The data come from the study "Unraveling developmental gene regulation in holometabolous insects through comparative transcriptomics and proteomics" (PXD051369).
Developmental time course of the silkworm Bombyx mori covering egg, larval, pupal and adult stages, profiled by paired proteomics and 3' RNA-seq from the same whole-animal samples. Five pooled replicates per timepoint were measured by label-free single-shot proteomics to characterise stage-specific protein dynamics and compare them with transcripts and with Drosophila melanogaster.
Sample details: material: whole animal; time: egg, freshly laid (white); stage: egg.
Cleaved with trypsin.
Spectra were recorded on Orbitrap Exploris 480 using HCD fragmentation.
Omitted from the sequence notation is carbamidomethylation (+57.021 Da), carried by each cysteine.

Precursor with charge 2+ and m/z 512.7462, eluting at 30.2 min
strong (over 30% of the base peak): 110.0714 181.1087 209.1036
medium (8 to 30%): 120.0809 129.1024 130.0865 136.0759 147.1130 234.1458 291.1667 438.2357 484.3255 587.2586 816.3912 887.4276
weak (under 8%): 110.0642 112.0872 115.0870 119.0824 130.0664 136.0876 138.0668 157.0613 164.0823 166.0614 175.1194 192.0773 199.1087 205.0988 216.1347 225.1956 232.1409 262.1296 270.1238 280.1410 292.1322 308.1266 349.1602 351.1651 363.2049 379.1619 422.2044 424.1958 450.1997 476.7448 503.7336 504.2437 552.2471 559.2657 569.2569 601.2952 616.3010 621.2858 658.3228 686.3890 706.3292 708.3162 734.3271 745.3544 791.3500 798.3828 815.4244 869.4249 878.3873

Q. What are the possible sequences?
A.
  HAASGYFGSK (near certain)

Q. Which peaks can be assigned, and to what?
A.
ion	m/z
Imm-H	110.07
Imm-F	120.08
y1-18	129.10
y1-17	130.09
Imm-Y	136.08
y1	147.11
a2	181.11
int FG	205.10
b2	209.10
y2-18	216.13
y2	234.15
b3-18	262.13
b3	280.14
y3	291.17
int FGS	292.13
int SGY	308.13
b4-18	349.16
int ASGY	379.16
b5	424.20
y4	438.24
a6	559.27
b6	587.26
y5	601.30
y6	658.32
a7	706.33
b7	734.33
y7	745.35
b8	791.35
y8-18	798.38
y8	816.39
y9-18	869.42
b9	878.39
y9	887.43